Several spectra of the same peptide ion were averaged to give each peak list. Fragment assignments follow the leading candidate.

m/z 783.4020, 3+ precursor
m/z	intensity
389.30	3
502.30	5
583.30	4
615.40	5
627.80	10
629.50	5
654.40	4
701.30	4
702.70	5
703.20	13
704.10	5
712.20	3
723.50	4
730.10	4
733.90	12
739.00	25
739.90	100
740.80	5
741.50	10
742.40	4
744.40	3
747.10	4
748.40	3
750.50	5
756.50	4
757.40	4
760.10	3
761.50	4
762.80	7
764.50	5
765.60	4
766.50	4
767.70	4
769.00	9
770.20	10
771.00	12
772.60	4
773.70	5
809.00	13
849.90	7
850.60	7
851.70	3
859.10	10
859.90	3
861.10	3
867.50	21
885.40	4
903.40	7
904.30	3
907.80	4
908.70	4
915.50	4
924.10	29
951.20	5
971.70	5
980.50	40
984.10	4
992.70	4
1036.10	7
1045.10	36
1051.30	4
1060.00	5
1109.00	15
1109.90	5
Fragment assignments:
y(3)+: 389.30
y(4)+: 502.30
y(5)+: 615.40
b(7)+ or b(15)++: 703.20
y(15)++: 723.50
b(16)++: 739.00
y(16)-H2O++: 771.00
b(18)-H2O++: 809.00
y(18)++: 859.10
b(19)++: 867.50
b(9)-H2O+: 885.40
b(9)+: 903.40
b(9)+ 13C: 904.30
b(20)++: 924.10
b(21)++: 980.50
b(22)++: 1045.10
b(23)++: 1109.00
Peptide matches:
1. QGEFGLASIC[Carbamidomethyl]NGGGGASAVLIEKL (high, 90%)
Calculated monoisotopic mass: 2347.1842 Da
Intensity explained: 43%
Bonds covered: 8 of 23
Organism: Rattus norvegicus

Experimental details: Sample source (organism): Rattus norvegicus. Tandem mass spectra were obtained by CID. Expect fragment mass errors of up to 0.5 m/z.